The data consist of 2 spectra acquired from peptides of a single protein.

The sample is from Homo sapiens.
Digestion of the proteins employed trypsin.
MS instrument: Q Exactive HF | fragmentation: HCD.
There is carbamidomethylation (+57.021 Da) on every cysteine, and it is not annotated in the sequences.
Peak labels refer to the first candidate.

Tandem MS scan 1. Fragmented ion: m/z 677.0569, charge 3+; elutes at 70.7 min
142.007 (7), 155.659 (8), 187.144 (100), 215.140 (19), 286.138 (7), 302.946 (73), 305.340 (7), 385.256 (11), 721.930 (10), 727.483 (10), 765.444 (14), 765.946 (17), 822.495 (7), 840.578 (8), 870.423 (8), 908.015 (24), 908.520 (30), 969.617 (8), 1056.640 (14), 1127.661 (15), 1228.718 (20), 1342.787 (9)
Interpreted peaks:
y3 +PIR	385.256
y6 +KTL	727.483
y7 +I	840.578
y8 +E	969.617
y9 +S	1056.640
y10 +A	1127.661
y11 +T	1228.718
y13(2+) +TL	721.930
y14(2+) +S	765.444
y17(2+) +GDL	908.015
b2 +TI	215.140
a2	187.144
internal IGD	286.138
y14(2+) M+1	765.946
y17(2+) M+1	908.520
Interpretation: TIGDLSTLTASEIKTLPIR (0.99)

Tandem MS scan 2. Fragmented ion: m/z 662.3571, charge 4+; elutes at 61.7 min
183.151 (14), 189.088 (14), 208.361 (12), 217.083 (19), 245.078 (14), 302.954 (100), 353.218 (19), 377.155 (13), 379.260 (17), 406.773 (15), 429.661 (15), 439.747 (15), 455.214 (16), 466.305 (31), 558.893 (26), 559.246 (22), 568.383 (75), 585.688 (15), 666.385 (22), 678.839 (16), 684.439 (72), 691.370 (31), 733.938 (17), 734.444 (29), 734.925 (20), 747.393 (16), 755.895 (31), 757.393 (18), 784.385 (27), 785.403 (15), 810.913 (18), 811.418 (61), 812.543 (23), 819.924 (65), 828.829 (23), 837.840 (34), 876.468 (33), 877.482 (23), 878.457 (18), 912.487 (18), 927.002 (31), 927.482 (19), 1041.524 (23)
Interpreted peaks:
y7	784.385
y8 +K	912.487
y9 +E	1041.524
y12(2+) +NLI	691.370
y13(2+) +E	755.895
y14(2+) +Q	819.924
y15(2+) +L	876.468
y16(2+) +T	927.002
b3 +[-17.0265]-QKL	353.218
b4 +I	466.305
b6 +AE	666.385
y13-17(2+)	747.393
y14-18(2+)	810.913
y14-17(2+)	811.418
b8-18	877.482
b8-17	878.457
Interpretation: [-17.0265]-QKLIAEQTLQENLIEKGSNLHEK (0.99)

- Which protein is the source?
  Telomere-associated protein RIF1 (RIF1, Q5UIP0).